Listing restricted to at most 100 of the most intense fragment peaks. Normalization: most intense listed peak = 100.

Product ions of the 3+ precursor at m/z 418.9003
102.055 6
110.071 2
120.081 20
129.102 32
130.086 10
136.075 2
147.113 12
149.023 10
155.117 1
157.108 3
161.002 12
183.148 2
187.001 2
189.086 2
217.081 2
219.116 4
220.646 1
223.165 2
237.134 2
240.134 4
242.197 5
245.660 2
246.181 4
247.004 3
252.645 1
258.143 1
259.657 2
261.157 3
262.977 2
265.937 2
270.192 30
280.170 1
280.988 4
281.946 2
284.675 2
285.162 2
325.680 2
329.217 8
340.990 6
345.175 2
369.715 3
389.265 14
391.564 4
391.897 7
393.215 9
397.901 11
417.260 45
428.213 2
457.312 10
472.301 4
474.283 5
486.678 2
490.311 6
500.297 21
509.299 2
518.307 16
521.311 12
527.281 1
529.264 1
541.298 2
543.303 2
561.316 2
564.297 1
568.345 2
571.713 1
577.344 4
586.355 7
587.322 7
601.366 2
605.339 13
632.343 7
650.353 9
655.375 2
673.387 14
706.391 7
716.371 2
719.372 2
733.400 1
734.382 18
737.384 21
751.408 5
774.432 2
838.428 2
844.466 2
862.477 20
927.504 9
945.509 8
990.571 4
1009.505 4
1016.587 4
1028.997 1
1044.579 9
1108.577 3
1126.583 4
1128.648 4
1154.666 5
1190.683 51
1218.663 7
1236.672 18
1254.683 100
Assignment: RLFTSEKM[Oxidation]VK
Probability: 0.99
Formula: C55H95N15O16S | Precursor error: -0.9 ppm | Backbone bonds with an ion: 8 of 9 | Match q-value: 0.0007 | From protein: Abnormal spindle-like microcephaly-associated protein (ASPM, Q8IZT6) | Residues: 771-780 | Organism: Homo sapiens | Precursor neutral mass: 1253.679 Da
Fragment annotation:
- y1, 147.113
- y2, 246.181
- y3, 393.215
- y4, 521.311
- y4++, 261.157
- y5, 650.353
- y5++, 325.680
- y6, 737.384
- y7, 838.428
- b2, 270.192
- b3, 417.260
- b4, 518.307
- b4++, 259.657
- b5, 605.339
- b6, 734.382
- b7, 862.477
- b8, 1009.505
- b9, 1108.577
- y1-H2O, 129.102
- y1-NH3, 130.086
- y3-CH4SO, 329.217
- y4-CH4SO, 457.312
- y4-NH3++, 252.645
- y5-CH4SO, 586.355
- y5-H2O, 632.343
- y6-CH4SO, 673.387
- y6-H2O, 719.372
- y7-CH4SO, 774.432
- b4-H2O, 500.297
- b6-H2O, 716.371
- b7-H2O, 844.466
- b8-CH4SO, 945.509
- b9-CH4SO, 1044.579
- a2, 242.197
- a3, 389.265
- a4, 490.311
- a5, 577.344
- a6, 706.391
- parent, 1254.683
- int. TS, 189.086
- int. SE, 217.081
- int. EK-H2O, 240.134
- int. EK, 258.143
- int. SEK, 345.175
- imm. E, 102.055
- imm. F, 120.081

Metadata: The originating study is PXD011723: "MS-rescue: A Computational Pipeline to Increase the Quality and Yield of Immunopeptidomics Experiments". Sampled organism(s): Homo sapiens. Immunopeptidomics of the Jurkat T-cell leukemia line, in which HLA class I peptides were isolated after cell lysis with different detergents at concentrations above or below their critical micelle concentration. The data serve to test a computational pipeline that refines peptide-spectrum assignment using the HLA allele binding specificities of the cell line. Protease treatment was omitted before the peptides were measured. The instrument used was Orbitrap Fusion Lumos.